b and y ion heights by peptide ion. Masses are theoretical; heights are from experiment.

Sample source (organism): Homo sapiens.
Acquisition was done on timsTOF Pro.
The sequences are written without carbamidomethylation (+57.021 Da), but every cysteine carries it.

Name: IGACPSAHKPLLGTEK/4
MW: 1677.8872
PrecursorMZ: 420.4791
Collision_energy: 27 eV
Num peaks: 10
379.2263 999 y7++
434.2245 946 y4
511.8033 748 y9++
547.3086 734 y5
639.3643 900 y12++
660.3926 470 y6
719.3796 622 y13++
757.4454 939 y7
885.5404 132 y8
1093.6365 635 y10

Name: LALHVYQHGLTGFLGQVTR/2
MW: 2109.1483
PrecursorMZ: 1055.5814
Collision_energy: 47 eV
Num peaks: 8
435.2714 688 b4
534.3398 428 b5
673.3992 923 y6
877.4890 705 y8
1148.6422 999 y11
1285.7012 269 y12
1413.7598 243 y13
1437.7638 554 b13

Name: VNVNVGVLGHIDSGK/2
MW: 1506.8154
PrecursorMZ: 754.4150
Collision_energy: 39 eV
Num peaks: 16
214.1186 768 b2
313.1870 372 b3
406.1932 396 y4
427.2299 867 b4
519.2773 457 y5
526.2984 462 b5
583.3198 400 b6
656.3362 311 y6
682.3882 283 b7
713.3577 999 y7
826.4418 481 y8
925.5101 226 y9
982.5316 438 y10
989.5527 198 b10
1081.6000 500 y11
1195.6429 198 y12

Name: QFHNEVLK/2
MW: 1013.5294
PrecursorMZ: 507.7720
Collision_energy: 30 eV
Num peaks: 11
260.1969 311 y2
359.2653 178 y3
413.1932 383 b3
488.3079 289 y4
527.2361 235 b4
602.3508 309 y5
656.2787 166 b5
739.4097 999 y6
755.3471 413 b6
868.4312 242 b7
886.4781 185 y7

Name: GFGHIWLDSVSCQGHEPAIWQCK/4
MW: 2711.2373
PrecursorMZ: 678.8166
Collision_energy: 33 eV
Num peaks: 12
399.1775 227 b4
512.2616 190 b5
613.2928 409 y10++
621.2814 512 y4
734.3654 310 y5
800.8534 999 y13++
850.3876 252 y14++
902.4553 264 y7
926.4519 206 b8
951.4171 413 y16++
1013.4839 289 b9
1031.4979 41 y8

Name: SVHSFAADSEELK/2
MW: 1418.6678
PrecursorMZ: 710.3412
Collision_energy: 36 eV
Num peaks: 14
324.1666 951 b3
389.2395 440 y3
411.1987 464 b4
558.2671 440 b5
605.3141 352 y5
629.3042 775 b6
700.3413 999 b7
791.3781 863 y7
815.3682 496 b8
862.4153 456 y8
1009.4836 519 y9
1096.5157 232 y10
1160.4855 440 b11
1233.5746 456 y11

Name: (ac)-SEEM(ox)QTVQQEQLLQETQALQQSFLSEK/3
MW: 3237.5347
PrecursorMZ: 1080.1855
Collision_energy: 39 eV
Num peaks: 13
276.1554 999 y2
363.1874 536 y3
476.2715 409 y4
623.3399 488 y5
639.8381 566 y11++
710.3719 554 y6
818.9125 379 y14++
838.4305 626 y7
966.4891 590 y8
1079.5731 505 y9
1150.6102 253 y10
1278.6688 367 y11
1379.7166 391 y12

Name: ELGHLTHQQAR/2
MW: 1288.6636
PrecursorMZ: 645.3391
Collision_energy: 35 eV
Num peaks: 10
437.2143 748 b4
502.2732 572 y4
550.2984 478 b5
639.3322 145 y5
651.3461 314 b6
740.3798 591 y6
853.4639 999 y7
990.5228 276 y8
1044.5221 446 b9
1047.5443 383 y9